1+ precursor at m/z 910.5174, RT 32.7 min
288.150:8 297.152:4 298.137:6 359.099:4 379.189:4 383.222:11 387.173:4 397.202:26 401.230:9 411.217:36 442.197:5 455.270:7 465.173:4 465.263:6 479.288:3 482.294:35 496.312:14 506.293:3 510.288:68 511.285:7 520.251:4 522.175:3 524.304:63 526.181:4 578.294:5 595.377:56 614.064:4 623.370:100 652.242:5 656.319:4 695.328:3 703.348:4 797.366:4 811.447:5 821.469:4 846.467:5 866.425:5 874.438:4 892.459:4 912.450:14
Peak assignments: y3 +PTA = 288.150, y4 +L = 401.230, y8 = 811.447, b4 = 397.202, b5 +I = 510.288, b6 +L = 623.370, b8 +PT = 821.469, y4-H2O = 383.222, y5-H2O = 496.312, b4-H2O = 379.189, a5 = 482.294, a6 = 595.377, int PAE = 298.137, int PAEI = 411.217, int PAEIL = 524.304, b5 13C = 511.285
Candidate: VPAEILPTA (confidence 0.99)
Formula: C42H71N9O13 | Calculated mass: 909.5171 Da | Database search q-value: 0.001 | Taxon: Homo sapiens

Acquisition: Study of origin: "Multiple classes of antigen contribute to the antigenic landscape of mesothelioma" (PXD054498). The sample analysed here came from Homo sapiens. The sample: material: pleural effusion cells; clinical group: epithelioid malignant pleural mesothelioma; extract: HLA class I peptides (W6/32 immunoprecipitation). The peptides were not produced by a protease digestion step. Analysis was carried out on Bruker Daltonics timsTOF series.